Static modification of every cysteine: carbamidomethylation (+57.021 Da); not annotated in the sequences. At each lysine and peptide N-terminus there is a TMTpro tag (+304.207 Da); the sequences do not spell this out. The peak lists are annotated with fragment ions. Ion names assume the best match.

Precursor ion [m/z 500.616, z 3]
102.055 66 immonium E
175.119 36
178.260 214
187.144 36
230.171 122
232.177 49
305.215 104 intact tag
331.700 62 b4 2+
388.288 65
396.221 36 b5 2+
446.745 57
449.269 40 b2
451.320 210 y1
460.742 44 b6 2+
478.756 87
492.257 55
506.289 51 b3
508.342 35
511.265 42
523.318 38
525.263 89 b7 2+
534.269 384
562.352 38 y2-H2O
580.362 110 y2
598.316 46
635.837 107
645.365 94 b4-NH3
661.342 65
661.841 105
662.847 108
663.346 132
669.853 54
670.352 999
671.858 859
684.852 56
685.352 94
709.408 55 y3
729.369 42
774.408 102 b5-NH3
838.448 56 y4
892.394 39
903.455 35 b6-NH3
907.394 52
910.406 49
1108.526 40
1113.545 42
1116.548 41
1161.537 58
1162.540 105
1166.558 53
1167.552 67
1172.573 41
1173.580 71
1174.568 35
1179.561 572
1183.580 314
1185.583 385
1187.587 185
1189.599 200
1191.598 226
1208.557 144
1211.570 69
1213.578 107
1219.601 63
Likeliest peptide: GSGREEEK
Certainty: probable, 90%
Other possibilities: none in contention
Elemental formula: C50[13C]14H108N14[15N]4O22 | Backbone bonds with an ion: 6 of 7 | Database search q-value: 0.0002 | Observed mass: 1498.826 Da | Order not shown by the fragments: G1-S2

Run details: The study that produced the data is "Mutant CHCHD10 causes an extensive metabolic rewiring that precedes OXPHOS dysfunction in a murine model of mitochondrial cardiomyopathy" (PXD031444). The sample under study is from Mus musculus. Sample conditions: material: heart. Proteins were cut into peptides with trypsin. Instrument: Orbitrap Fusion Lumos (fragmentation by HCD).